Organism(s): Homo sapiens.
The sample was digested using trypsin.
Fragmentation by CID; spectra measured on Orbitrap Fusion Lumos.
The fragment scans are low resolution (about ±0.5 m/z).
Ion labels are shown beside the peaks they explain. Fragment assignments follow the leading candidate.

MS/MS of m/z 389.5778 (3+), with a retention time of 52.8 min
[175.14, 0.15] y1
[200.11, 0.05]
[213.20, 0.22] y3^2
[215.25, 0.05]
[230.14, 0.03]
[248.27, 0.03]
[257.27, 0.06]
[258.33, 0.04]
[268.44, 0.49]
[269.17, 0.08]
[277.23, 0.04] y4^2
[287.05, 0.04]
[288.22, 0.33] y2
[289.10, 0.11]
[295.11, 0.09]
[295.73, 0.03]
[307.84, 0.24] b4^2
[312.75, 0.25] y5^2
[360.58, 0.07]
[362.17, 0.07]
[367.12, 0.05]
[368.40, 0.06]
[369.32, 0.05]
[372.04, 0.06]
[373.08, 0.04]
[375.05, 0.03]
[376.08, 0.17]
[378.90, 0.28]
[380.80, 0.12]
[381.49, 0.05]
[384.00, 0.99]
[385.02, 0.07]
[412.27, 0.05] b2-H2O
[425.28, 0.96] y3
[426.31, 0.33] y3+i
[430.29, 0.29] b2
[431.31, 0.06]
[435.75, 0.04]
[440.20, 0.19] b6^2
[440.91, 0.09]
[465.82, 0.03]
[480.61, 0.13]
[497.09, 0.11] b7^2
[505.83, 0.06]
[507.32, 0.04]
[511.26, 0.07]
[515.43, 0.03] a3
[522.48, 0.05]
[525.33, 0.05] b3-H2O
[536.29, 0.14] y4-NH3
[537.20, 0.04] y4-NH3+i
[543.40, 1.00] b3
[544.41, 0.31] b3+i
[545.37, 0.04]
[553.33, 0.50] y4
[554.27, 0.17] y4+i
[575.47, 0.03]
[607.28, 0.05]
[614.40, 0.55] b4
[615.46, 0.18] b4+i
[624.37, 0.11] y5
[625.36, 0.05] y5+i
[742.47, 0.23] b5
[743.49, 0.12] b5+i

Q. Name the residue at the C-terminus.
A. That is arginine (R).

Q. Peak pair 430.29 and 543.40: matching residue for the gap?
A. Here the gap is 113.11, a match for leucine or isoleucine (L/I) with its residue mass of 113.08.

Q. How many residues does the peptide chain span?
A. Peptide length = 8 residues.

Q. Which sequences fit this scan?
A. (tmt)-LSLAQHLR
Probability correct: 99%

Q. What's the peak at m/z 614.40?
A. The annotation at m/z 614.40 is b4, which stands for the first 4 residues (LSLA), charge 1+.

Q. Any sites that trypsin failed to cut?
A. Count: 0.

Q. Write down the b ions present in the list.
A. b2, b3, b4, b5, b6 and b7.

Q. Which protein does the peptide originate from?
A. DNA-directed RNA polymerase, mitochondrial (POLRMT, O00411), residues 783 to 790.